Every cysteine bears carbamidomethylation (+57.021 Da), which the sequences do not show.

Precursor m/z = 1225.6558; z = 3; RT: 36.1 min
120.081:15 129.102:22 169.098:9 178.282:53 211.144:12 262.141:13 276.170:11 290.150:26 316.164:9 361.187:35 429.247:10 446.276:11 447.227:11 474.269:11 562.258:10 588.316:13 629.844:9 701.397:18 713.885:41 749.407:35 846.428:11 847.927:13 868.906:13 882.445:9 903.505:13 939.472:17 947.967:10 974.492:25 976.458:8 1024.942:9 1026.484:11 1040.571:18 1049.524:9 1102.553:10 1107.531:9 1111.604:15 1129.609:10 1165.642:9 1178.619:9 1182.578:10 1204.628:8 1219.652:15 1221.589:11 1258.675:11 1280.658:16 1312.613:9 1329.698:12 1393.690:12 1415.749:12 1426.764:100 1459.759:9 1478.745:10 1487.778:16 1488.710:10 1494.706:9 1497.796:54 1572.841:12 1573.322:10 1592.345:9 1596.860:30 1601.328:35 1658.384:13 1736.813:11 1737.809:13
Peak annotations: {"262.141": "y2", "903.505": "y8", "1040.571": "y9", "1111.604": "y10", "1258.675": "y11", "629.844": "y11 2+", "1329.698": "y12", "1426.764": "y13", "713.885": "y13 2+", "1497.796": "y14", "749.407": "y14 2+", "1596.860": "y15", "1415.749": "y27 2+", "1487.778": "y29 2+", "1572.841": "y31 2+", "1601.328": "y32 2+", "290.150": "b3", "361.187": "b4", "474.269": "b5", "588.316": "b7", "701.397": "b8", "1049.524": "b12", "847.927": "b18 2+", "947.967": "b20 2+", "129.102": "y1-H2O", "1478.745": "y29-H2O 2+", "1592.345": "y32-H2O 2+", "1102.553": "b13-H2O", "939.472": "b20-NH3 2+", "974.492": "b21-H2O 2+", "446.276": "a5", "1219.652": "precursor-H2O 3+", "169.098": "internal-AP", "316.164": "internal-PAF", "120.081": "immonium F"}
Best candidate: AAFALGGLGSGFASTKEELSALVAPAFAHTSQVLIDK
Probability: 99%
Modified residues: none
Elemental formula: C167H264N42O51
Theoretical neutral mass: 3673.9356 Da
Precursor error: +2.7 ppm
Organism: Mus musculus
Neutral mass: 3673.946 Da
Order not shown by the fragments: A1-F3, G9-S10, G11-F12, A13-E18, L19-S20, A21-L22, T30-I35, D36-K37

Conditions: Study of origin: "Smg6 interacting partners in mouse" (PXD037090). Species of origin: Mus musculus. Conditions of this sample: material: chromatoid body from testis; genotype: Smg6 germ-cell conditional knockout (Ngn3-Cre); extract: DDX4 immunoprecipitation (chromatoid body isolation). enzyme=trypsin. Instrument used: LTQ Orbitrap Elite. Fragmentation used: HCD.